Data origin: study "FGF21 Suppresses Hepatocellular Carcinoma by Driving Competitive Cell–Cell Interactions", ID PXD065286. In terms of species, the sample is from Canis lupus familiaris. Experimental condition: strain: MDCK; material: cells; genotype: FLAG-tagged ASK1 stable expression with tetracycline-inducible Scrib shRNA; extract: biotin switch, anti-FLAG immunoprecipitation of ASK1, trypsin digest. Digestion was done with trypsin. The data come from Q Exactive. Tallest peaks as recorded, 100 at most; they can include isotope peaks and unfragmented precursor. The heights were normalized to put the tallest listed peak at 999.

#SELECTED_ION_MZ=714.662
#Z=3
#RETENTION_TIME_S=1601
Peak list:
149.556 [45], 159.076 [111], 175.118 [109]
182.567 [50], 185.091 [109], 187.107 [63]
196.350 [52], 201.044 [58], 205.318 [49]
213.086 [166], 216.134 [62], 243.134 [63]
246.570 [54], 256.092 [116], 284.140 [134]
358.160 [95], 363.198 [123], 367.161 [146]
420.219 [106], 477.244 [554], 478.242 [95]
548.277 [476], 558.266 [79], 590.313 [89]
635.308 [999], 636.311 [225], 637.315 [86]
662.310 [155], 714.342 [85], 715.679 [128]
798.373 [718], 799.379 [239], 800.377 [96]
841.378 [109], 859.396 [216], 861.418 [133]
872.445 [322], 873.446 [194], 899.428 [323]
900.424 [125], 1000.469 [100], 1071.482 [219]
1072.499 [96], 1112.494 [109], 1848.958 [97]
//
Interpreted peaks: 175.12 = y1; 420.22 = y4; 477.24 = y5; 548.28 = y6; 635.31 = y7; 798.37 = y8; 899.43 = y9; 1000.47 = y10; 159.08 = b2; 859.40 = b8; 1071.48 = b10; 256.09 = b3-H2O; 841.38 = b8-H2O; 185.09 = int(PD-CO); 213.09 = int(PD); 216.13 = int(SK); 284.14 = int(PW); 478.24 = y5 isotope; 636.31 = y7 isotope; 637.32 = y7 2nd isotope; 799.38 = y8 isotope; 800.38 = y8 2nd isotope; 900.42 = y9 isotope
Sequence: ASDSSKPWPDATTYSAGSASR (99%)
Backbone bonds with an ion: 11 of 20
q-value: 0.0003
Protein's organism: Canis lupus
Observed mass: 2140.964 Da
Probable co-eluting peptide: IEDVTPIPSDSTR (2+), giving 243.13 = b2; 358.16 = b3; 363.20 = y3; 662.31 = y6; 872.45 = y8